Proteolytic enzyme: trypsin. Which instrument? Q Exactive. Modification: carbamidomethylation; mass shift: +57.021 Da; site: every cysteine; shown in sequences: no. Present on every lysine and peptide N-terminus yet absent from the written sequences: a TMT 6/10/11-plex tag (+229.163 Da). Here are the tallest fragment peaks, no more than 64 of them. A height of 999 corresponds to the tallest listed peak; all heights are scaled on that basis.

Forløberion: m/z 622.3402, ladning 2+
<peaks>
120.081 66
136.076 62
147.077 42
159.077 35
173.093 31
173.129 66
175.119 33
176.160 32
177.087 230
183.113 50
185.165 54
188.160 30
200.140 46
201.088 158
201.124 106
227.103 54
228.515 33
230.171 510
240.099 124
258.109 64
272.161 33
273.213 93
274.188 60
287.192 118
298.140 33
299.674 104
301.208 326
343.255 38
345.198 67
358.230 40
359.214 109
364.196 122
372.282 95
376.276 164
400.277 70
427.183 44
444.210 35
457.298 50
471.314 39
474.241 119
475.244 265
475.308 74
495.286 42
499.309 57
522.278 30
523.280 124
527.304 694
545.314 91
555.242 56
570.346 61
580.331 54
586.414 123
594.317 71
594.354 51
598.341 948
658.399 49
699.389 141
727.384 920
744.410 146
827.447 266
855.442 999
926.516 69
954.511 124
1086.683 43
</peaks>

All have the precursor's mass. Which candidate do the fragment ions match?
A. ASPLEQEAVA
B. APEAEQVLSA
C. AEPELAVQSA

Best fit: B

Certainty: near certain
Annotated peaks:
159.077 → y2-18
173.093 → int EA-28
173.129 → int LS-28
177.087 → y2
183.113 → int LS-18
201.088 → int EA
201.124 → int LS
227.103 → int PE
230.171 → cleaved tag
240.099 → int EQ-18
258.109 → int EQ
272.161 → y3-18
273.213 → a1
298.140 → int PEA
301.208 → b1
427.183 → int PEAE
499.309 → a3
527.304 → b3
555.242 → int PEAEQ
570.346 → a4
580.331 → b4-18
598.341 → b4
699.389 → a5
727.384 → b5
827.447 → a6
855.442 → b6
926.516 → a7
954.511 → b7